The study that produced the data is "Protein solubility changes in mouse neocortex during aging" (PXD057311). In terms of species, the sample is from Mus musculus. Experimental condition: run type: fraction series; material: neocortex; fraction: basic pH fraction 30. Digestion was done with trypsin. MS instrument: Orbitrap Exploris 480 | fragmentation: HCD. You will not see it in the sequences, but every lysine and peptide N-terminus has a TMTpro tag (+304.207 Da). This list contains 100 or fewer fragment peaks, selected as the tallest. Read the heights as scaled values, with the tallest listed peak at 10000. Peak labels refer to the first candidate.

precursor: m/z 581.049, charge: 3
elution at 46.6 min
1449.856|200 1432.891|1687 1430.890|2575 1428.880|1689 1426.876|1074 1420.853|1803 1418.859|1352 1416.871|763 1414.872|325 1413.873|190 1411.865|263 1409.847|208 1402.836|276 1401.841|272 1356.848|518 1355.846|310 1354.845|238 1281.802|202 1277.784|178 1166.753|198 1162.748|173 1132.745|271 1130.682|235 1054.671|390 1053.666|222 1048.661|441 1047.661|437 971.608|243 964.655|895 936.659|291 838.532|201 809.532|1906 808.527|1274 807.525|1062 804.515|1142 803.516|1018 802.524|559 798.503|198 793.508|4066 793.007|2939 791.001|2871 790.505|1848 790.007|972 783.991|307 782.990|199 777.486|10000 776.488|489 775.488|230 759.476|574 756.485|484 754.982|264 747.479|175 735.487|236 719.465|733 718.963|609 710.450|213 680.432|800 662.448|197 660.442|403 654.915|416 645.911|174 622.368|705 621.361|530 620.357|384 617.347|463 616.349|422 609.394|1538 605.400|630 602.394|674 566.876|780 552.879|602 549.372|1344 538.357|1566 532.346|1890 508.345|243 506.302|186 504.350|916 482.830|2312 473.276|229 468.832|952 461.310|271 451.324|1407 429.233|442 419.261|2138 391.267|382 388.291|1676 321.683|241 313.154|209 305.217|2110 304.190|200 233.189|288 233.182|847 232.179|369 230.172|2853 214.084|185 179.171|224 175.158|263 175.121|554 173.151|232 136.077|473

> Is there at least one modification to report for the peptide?
The answer is no.

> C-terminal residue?
That is lysine (K).

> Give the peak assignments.
451.324 y1; 538.357 y2; 609.394 y3; 680.432 y4; 777.486 y5; 605.400 y6^2+; 419.261 b1; 532.346 b2; 964.655 b3; 482.830 b3^2+; 1132.745 b5; 566.876 b5^2+; 602.394 b6^2+; 645.911 b7^2+; 759.476 y5-18; 391.267 a1; 504.350 a2; 936.659 a3; 305.217 intact tag

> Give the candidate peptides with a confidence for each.
NLKPAASK
Chance of being right: 0.99
Competing matches: none in contention

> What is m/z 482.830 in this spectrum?
The peak at m/z 482.830 is b3^2+: the first 3 residues (NLK), charge 2+.

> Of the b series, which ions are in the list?
b1, b2, b3, b5, b6 and b7.

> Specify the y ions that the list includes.
y1, y2, y3, y4, y5 and y6.